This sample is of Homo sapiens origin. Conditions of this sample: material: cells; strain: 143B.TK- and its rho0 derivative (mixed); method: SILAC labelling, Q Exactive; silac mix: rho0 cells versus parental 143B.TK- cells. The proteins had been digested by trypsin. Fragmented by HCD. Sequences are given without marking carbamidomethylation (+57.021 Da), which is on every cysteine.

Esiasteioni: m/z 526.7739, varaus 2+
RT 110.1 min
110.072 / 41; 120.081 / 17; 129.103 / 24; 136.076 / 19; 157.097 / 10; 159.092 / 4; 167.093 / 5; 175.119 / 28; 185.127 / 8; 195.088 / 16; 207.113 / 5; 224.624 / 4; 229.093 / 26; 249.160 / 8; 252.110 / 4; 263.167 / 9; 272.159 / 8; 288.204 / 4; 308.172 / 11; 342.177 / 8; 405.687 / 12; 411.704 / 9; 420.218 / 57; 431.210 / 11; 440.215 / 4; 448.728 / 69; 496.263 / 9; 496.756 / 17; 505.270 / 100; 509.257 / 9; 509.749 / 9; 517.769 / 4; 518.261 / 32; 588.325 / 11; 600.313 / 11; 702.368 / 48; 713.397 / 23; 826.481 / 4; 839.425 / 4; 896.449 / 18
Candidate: [Carbamyl]-LGHNNWLR [99%]
Formula: C46H69N17O12
Theoretical neutral mass: 1051.5312 Da
Intensity explained: 58%
Protein match: E3 ubiquitin-protein ligase UBR4 (UBR4, Q5T4S7)
Peak identities:
y1 175.119
y2 288.204
y4 588.325
y5 702.368
y6 839.425
y6^2 420.218
y7 896.449
y7^2 448.728
b1 157.097
y6-NH3^2 411.704
y7-NH3^2 440.215
a1 129.103
prec-H2O^2 517.769
prec-NH3^2 518.261
int GH-CO 167.093
int GH 195.088
int NN 229.093
int HN 252.110
imm H 110.072
imm W 159.092